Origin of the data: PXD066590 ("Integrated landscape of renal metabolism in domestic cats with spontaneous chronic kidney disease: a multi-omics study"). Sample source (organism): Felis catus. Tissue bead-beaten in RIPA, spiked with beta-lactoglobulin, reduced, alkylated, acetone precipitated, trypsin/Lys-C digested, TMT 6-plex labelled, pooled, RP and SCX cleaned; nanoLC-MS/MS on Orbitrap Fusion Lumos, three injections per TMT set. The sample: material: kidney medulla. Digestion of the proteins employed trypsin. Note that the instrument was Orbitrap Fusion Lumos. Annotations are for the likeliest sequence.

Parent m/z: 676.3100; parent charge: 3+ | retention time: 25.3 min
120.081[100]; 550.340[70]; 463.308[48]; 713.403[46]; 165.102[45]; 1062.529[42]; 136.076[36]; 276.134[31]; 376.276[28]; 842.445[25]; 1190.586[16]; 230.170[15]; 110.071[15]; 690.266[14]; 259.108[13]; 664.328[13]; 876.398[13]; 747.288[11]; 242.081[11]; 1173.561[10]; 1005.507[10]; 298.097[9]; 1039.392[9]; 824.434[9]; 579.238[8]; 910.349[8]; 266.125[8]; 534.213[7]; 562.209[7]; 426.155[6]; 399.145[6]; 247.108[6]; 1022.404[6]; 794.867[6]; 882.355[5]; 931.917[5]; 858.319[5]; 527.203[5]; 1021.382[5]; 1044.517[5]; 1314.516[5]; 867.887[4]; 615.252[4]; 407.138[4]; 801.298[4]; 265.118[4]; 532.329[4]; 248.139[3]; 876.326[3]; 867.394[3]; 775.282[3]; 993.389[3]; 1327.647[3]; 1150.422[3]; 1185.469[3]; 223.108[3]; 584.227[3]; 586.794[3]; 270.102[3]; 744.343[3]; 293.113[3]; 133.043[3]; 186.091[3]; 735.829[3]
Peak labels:
376.276,y1
463.308,y2
550.340,y3
713.403,y4
842.445,y5
1005.507,y6
1062.529,y7
1190.586,y8
1327.647,y9
664.328,y9(2+)
744.343,y10(2+)
794.867,y11(2+)
876.398,y12(2+)
276.134,b2
1185.469,b9
1314.516,b10
532.329,y3-H2O
824.434,y5-H2O
1044.517,y7-H2O
1173.561,y8-NH3
586.794,y8-H2O(2+)
735.829,y10-NH3(2+)
867.394,y12-H2O(2+)
867.887,y12-NH3(2+)
931.917,y13-NH3(2+)
259.108,b2-NH3
248.139,a2
247.108,internal YT-H2O
265.118,internal YT
266.125,internal HQ
270.102,internal C(cam)H-CO
293.113,internal YE
298.097,internal C(cam)H
399.145,internal TC(cam)H
426.155,internal C(cam)HQ
527.203,internal TC(cam)HQ
562.209,internal YTC(cam)H
110.071,immonium H
120.081,immonium F
133.043,immonium C(cam)
136.076,immonium Y
230.170,cleaved tag
Call: FQYTC(cam)HQGYEYSSK(tmt)
How sure: 0.99
Molecular formula: C88[13C]4H128N21[15N]O28S | Calculated monoisotopic mass: 2025.9094 Da | Mass error: -0.6 ppm | Explained intensity: 79% | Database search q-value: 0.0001 | From protein: Sushi domain-containing protein (CFH, A0ABI7ZF47) | Protein positions: 233-246 | Species: Felis catus